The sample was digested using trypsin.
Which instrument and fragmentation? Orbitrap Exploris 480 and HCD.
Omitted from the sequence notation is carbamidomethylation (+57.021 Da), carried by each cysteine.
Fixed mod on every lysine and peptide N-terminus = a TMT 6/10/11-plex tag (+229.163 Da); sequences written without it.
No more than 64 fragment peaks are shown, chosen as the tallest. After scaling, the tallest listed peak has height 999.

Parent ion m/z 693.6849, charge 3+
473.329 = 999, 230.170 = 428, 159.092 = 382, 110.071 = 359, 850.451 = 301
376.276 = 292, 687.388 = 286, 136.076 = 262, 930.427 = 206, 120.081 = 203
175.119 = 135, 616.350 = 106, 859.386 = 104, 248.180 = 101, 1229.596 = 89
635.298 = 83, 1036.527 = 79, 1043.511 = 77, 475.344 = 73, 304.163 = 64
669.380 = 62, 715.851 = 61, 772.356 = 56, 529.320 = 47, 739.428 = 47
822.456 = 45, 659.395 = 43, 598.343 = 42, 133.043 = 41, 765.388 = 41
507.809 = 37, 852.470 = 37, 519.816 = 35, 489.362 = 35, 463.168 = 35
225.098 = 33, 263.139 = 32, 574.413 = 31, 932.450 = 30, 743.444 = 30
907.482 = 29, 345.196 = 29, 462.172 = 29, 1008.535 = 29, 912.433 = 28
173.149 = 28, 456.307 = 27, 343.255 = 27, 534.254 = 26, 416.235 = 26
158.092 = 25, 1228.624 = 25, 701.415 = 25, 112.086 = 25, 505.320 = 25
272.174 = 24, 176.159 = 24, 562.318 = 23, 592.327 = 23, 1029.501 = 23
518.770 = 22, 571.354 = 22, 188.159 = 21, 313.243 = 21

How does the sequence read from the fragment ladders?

Taking the precursor at m/z 693.6849 with its charge of 3+, we get a neutral mass of 2078.033 Da.

y fragments, read from the C-terminus, starting with one water and one proton (19.018):
y1 175.119: +156.101 = R
y2 304.163: +129.044 = E
y4 534.254: +230.091 = possibly E + T, or M + V (order not shown)
y5 635.298: +101.044 = T
y6 772.356: +137.058 = H
y7 859.386: +87.030 = S
y8 930.427: +71.041 = A
y9 1043.511: +113.084 = L/I
y10 1229.596: +186.085 = W
Subtracting the last y ion from MH+: 849.44 = residues not identified by this step

b-ion ladder, read starting at the N-terminus, from a single proton (1.007):
b1 345.196: +344.189 = D with the terminal +229.16
b2 416.235: +71.039 = A
b3 529.320: +113.085 = L/I
b4 616.350: +87.030 = S
b5 687.388: +71.038 = A
b6 850.451: +163.063 = Y
b7 1036.527: +186.076 = W

From these steps alone: DALSAYWLASHT[230.091]ER. I and L are not distinguished.

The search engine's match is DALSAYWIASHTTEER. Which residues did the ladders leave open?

The gap of 230.091 is TE, calculated 230.090.
Peptide mass: 2078.027 Da (calculated).

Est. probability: 0.99
Peak labels:
cleaved tag	230.170
imm(W)	159.092
imm(H)	110.071
b(6)	850.451
b(5)	687.388
imm(Y)	136.076
y(8)	930.427
y(1)	175.119
b(4)	616.350
y(7)	859.386
y(10)	1229.596
y(5)	635.298
b(7)	1036.527
y(9)	1043.511
y(2)	304.163
b(5)-H2O	669.380
y(6)	772.356
b(3)	529.320
a(6)	822.456
a(5)	659.395
b(4)-H2O	598.343
int SH	225.098
b(1)	345.196
a(7)	1008.535
y(4)	534.254
b(2)	416.235
y(1)-NH3	158.092
imm(R-NH3)	112.086